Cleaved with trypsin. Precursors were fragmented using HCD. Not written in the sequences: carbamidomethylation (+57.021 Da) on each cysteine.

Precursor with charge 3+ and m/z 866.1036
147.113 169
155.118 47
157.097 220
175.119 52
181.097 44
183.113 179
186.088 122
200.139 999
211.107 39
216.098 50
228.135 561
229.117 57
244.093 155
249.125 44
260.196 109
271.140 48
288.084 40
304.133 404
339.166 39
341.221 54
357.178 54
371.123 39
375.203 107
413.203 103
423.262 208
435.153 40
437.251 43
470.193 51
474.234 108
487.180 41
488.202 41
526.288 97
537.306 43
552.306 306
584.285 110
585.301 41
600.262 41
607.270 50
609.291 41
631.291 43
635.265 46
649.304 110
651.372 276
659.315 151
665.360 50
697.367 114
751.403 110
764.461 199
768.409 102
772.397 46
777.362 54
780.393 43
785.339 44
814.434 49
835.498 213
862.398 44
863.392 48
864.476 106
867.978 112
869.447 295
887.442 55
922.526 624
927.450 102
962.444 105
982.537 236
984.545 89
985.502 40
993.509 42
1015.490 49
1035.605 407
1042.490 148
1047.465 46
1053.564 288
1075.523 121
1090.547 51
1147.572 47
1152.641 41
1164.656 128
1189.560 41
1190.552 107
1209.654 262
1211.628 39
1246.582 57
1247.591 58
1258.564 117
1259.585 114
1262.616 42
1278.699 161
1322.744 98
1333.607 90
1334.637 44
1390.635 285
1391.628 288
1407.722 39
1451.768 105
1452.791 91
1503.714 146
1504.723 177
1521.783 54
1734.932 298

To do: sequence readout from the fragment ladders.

The precursor ion at m/z 866.1036 carries charge 3+, so its neutral mass is 2595.289 Da.

y ladder, read from the C-terminal end, beginning with water plus a proton (19.018):
y1 147.113: +128.095 = K
y2 260.196: +113.083 = L/I
y3 423.262: +163.066 = Y
y4 552.306: +129.044 = E
y5 651.372: +99.066 = V
y6 764.461: +113.089 = L/I
y7 835.498: +71.037 = A
y8 922.526: +87.028 = S
y9 1035.605: +113.079 = L/I
y10 1164.656: +129.051 = E
y11 1278.699: +114.043 = N
y12 1407.722: +129.023 = E
y13 1521.783: +114.061 = N
Interval from the last y ion to the full peptide (MH+): 1074.51 = a gap, left open

b series from the N-terminal end, starting value H+ (1.007):
b 157.097: +156.090 = possibly R, or G + V
b 304.133: +147.036 = M(+15.99)
b 649.304: +345.171 = a gap, left open
b 777.362: +128.058 = Q
b 962.444: +185.082 = possibly A + N, or G + Q
b 1075.523: +113.079 = L/I
b 1189.560: +114.037 = N

Putting the steps together: {156.090}M(ox){345.171}Q{185.082}LNENELSALVEYLK. This is not a full sequence. I and L are not distinguished.

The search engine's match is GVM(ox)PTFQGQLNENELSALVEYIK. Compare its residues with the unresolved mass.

The gap of 156.090 is GV, calculated 156.090.
The gap of 345.171 is PTF, calculated 345.169.
The gap of 185.082 is GQ, calculated 185.080.
Calculated mass 2595.289 Da; observed 2595.289 Da.

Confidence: 99%
Fragment matches:
- y8+, 922.526
- y9+, 1035.605
- b3+, 304.133
- y4+, 552.306
- y5+, 651.372
- b2+, 157.097
- y7+, 835.498
- y3+, 423.262
- y6+, 764.461
- y1+, 147.113
- y11+, 1278.699
- internal-PTFQGQ, 659.315
- y10+, 1164.656
- b10+, 1075.523
- b6+, 649.304
- y2+, 260.196
- internal-PTFQ, 474.234
- b9+, 962.444
- b7+, 777.362
- y13+, 1521.783
- internal-LNE, 357.178
- b6-H2O+, 631.291
- b6-CH4SO+, 585.301
- internal-NENE, 487.180
- b11+, 1189.560
- y12+, 1407.722
- internal-LNE-H2O, 339.166